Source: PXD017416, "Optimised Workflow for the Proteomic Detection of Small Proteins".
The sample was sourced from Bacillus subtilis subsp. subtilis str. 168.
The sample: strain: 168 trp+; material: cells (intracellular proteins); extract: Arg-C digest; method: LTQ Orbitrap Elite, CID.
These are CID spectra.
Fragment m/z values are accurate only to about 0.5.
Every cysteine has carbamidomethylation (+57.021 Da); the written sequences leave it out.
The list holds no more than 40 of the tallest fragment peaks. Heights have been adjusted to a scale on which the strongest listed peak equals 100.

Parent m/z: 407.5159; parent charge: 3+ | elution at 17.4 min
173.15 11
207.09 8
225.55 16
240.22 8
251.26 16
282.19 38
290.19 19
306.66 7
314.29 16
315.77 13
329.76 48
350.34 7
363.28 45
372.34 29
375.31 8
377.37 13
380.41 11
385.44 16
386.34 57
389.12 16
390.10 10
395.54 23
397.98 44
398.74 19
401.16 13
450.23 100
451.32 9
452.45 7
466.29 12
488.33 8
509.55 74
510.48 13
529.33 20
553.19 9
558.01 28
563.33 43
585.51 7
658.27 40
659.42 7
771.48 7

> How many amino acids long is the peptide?
A total of 9 residues.

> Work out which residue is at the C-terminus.
R (arginine).

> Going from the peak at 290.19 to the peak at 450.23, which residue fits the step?
The difference is 160.04, which corresponds to cysteine (C) with carbamidomethylation, residue mass 160.03.

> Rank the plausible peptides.
YHEVELCDR
Chance of being right: 99%

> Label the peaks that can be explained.
290.19 y2
450.23 y3
563.33 y4
282.19 y4 2+
658.27 b5
329.76 b5 2+
771.48 b6
386.34 b6 2+
466.29 b7 2+
377.37 b6-H2O 2+
529.33 b4 or y8 2+
451.32 y3 isotope
659.42 b5 isotope

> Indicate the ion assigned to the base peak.
m/z 450.23 = y3; the last 3 residues (CDR), charge 1+.